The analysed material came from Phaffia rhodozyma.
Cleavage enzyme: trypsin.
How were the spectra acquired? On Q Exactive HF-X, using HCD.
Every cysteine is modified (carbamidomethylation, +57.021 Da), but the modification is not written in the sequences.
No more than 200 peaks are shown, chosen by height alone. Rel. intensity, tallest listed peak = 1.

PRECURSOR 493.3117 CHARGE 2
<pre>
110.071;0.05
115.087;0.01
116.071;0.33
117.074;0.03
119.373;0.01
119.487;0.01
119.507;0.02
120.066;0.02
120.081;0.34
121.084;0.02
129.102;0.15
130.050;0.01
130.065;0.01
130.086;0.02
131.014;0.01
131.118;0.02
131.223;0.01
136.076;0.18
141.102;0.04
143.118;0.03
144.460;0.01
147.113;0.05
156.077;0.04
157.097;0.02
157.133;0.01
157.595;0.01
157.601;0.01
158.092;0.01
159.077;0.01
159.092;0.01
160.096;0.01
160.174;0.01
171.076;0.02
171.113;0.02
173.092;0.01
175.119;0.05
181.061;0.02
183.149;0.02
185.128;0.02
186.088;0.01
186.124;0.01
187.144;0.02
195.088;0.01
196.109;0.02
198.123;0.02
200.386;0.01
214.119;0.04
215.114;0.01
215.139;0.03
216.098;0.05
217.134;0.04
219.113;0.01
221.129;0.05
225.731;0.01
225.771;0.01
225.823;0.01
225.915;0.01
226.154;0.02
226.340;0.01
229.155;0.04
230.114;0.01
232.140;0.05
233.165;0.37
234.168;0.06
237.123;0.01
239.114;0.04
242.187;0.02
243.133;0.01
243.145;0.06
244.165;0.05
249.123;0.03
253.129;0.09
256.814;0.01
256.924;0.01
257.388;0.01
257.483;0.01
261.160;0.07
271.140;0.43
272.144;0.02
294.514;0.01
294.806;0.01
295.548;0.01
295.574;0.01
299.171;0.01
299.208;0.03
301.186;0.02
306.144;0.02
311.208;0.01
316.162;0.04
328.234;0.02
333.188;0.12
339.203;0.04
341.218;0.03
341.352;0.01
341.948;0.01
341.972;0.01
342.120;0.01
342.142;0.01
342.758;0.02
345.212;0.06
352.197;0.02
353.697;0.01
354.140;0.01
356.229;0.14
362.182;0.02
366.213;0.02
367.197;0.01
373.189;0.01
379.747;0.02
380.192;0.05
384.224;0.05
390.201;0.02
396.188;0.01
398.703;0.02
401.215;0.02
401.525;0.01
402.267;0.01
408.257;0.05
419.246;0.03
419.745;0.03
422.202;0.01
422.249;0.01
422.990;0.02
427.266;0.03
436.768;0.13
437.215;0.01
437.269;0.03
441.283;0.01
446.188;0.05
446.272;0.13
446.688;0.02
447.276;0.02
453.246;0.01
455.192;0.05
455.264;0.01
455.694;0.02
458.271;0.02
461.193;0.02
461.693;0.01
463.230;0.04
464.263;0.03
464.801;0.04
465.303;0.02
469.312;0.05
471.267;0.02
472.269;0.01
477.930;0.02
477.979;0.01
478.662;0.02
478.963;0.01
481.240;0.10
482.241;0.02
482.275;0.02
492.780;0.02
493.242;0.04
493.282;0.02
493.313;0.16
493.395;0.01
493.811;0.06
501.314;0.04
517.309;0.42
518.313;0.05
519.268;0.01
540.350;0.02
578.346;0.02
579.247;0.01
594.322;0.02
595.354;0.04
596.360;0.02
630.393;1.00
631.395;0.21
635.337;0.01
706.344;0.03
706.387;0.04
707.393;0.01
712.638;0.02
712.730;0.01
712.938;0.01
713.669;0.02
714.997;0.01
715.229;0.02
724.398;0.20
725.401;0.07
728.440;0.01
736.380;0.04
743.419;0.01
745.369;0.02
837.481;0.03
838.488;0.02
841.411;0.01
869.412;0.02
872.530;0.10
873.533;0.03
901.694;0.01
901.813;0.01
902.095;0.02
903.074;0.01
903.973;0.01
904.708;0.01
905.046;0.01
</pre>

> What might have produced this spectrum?
LK(+114.04)LALTGR
ID confidence: firm
Next best: n/a

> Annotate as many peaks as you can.
158.092 -> y1-NH3, 175.119 -> y1, 215.114 -> y2-NH3, 232.140 -> y2, 316.162 -> y3-NH3, 328.234 -> a2, 333.188 -> y3, 339.203 -> b2-NH3, 356.229 -> b2, 427.266 -> internal K(+114.04)LA, 436.768 -> y7++, 437.269 -> y7++ isotope, 446.272 -> y4, 447.276 -> y4 isotope, 469.312 -> b3, 493.313 -> precursor++, 493.811 -> precursor++ isotope, 517.309 -> y5, 518.313 -> y5 isotope, 540.350 -> b4, 630.393 -> y6, 631.395 -> y6 isotope, 872.530 -> y7, 873.533 -> y7 isotope
Probable second peptide in the scan: FIEIHTPK, 2+, precursor 492.78. Ions: 147.113 -> y1, 244.165 -> y2, 261.160 -> b2, 345.212 -> y3, 390.201 -> b3, 482.275 -> y4, 595.354 -> y5, 724.398 -> y6, 837.481 -> y7